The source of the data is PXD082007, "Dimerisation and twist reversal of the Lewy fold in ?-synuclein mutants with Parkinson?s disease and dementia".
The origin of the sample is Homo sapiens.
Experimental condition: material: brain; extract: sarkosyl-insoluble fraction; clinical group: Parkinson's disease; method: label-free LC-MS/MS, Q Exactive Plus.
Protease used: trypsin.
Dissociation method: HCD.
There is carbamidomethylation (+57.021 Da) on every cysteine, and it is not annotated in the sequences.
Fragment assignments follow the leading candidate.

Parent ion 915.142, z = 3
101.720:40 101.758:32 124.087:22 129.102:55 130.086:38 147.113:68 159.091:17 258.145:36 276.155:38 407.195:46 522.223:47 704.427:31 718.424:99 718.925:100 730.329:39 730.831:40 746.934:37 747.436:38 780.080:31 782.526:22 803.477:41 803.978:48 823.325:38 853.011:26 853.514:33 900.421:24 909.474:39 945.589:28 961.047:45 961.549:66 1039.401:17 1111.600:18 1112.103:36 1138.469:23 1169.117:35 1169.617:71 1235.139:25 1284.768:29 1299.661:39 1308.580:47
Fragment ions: y1 +K (147.113) | y2 +E (276.155) | y3 +M (407.195) | y4 +D (522.223) | y6 +WD (823.325) | y8 +TN[Deamidated] (1039.401) | y12(2+) (730.329) | b7 (782.526) | b8 +Y (945.589) | b11 +PIE (1284.768) | b15(2+) (853.011) | b17(2+) +TN[Deamidated] (961.047) | b19(2+) +WD (1111.600) | b20(2+) +D (1169.117) | y1-H2O (129.102) | y1-NH3 (130.086) | y2-H2O (258.145) | precursor-NH3(3+) (909.474) | immonium W (159.091) | y12(2+) M+1 (730.831) | b15(2+) M+1 (853.514) | b17(2+) M+1 (961.549) | b19(2+) M+1 (1112.103) | b20(2+) M+1 (1169.617)
Sequences that fit: {"RGILTLKYPIEHGIITN[Deamidated]WDDMEK": "90%"}
Mods: deamidation on N17; Chemical formula: C124H195N31O37S; Theoretical neutral mass: 2742.4051 Da; Matched intensity: 58%; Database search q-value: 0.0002; Order not shown by the fragments: R1-K7, P9-E11, H12-I15, T16-N17, W18-D19